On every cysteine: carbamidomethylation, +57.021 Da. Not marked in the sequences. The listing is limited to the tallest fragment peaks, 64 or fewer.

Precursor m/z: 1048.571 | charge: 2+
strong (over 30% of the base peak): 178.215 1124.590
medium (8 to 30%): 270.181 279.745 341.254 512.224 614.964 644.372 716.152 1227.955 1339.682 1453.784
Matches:
1) IGVVFQISQPPEQELGINK (0.60)
Observed mass: 2095.127 Da
Fragment matches:
270.181  b3
644.372  b6
1124.590  y10
1339.682  y12

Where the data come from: Biological source: Homo sapiens. The digesting enzyme was trypsin. Spectra from Orbitrap Fusion Lumos.